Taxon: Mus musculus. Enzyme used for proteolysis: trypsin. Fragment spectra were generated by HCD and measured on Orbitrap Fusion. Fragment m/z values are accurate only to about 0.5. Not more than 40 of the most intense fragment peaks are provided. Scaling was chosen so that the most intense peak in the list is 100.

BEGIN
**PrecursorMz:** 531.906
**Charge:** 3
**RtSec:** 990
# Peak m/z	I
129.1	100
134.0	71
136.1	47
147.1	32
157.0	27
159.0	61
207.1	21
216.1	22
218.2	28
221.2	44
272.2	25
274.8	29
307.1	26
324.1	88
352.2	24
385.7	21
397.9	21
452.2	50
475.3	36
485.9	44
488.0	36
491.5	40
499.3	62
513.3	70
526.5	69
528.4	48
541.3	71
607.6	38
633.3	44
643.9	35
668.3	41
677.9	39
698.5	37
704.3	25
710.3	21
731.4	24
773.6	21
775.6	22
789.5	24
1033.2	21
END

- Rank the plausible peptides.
  WHQLQNENHVSSD
Reliability: confident, 99%
Could also be: nothing close

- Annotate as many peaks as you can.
  b2 (324.1) | y1 (134.0) | W immonium (159.0) | b3 (452.2) | y2 (221.2) | b10^2 (643.9) | y12^2 (704.3)

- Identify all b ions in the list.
  b2, b3 and b10.

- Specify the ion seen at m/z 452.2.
  m/z 452.2 is b3: the first 3 residues (WHQ), charge 1+.

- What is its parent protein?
  Rabphilin-3A (Rph3a, P47708), residues 669 to 681.